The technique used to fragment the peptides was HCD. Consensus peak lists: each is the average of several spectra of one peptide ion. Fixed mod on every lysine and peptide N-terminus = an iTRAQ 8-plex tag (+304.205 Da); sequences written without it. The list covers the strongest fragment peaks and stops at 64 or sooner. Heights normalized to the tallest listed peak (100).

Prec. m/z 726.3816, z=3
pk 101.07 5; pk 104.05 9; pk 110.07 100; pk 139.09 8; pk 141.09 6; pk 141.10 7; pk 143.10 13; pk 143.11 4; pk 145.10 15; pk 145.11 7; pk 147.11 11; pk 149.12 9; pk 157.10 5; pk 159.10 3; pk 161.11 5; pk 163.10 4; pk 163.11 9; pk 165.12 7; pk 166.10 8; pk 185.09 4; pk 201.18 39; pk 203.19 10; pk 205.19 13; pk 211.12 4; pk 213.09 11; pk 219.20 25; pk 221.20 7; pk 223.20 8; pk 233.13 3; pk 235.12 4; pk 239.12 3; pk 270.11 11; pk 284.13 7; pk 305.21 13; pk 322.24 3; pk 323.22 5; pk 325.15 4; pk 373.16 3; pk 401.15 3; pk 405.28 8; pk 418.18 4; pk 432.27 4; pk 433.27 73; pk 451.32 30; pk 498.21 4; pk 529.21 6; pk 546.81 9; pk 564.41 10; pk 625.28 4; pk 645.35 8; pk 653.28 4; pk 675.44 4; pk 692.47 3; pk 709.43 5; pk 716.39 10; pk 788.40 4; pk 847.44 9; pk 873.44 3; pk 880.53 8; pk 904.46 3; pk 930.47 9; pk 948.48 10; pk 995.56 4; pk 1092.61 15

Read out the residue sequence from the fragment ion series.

The precursor ion (m/z 726.3816, charge 3+) has a neutral mass of 2176.123 Da.

Starting from water plus a proton (19.018), the y series reads from the C-terminus:
y1 451.32: +432.30 = K(+304.21)
y2 564.41: +113.09 = L/I
y3 692.47: +128.06 = Q
y5 880.53: +188.06 = maybe G + M, or S + T; order not shown
y6 995.56: +115.03 = D
y7 1092.61: +97.05 = P
MH+ - last y ion: 1084.52 = a gap (residues unknown)

b series read N-terminus first; origin at a proton (1.007):
b1 433.27: +432.26 = Q with the terminal +304.21
b3 645.35: +212.08 = maybe D + P; order not shown
b4 716.39: +71.04 = A
b5 847.44: +131.05 = M
b6 948.48: +101.04 = T

Across the two ladders, b 948.48 to the complement of y 1092.61: 137.05 = H

Result: Q{212.08}AMTHPD{188.06}QLK, incomplete where a mass is shown. I and L are not distinguished.

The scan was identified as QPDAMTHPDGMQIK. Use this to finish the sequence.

212.08: PD, 212.080 by calculation
188.06: GM, 188.062 by calculation
Calculated mass 2176.123 Da; observed 2176.123 Da.

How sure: 0.99
Peak identities: 110.07 -> imm. H, 433.27 -> b1, 451.32 -> y1, 1092.61 -> y7, 305.21 -> whole tag, 213.09 -> int PD, 270.11 -> int PDG, 716.39 -> b4, 948.48 -> b6, 564.41 -> y2, 847.44 -> b5, 546.81 -> y7 2+, 930.47 -> b6-H2O, 104.05 -> imm. M, 880.53 -> y5, 645.35 -> b3, 405.28 -> a1, 284.13 -> int PDA, 529.21 -> int PDGMQ, 101.07 -> imm. Q, 211.12 -> int TH-CO, 995.56 -> y6, 235.12 -> int HP, 653.28 -> int PDAMTH, 675.44 -> y3-NH3, 185.09 -> int PD-CO, 692.47 -> y3, 239.12 -> int TH, 401.15 -> int PDGM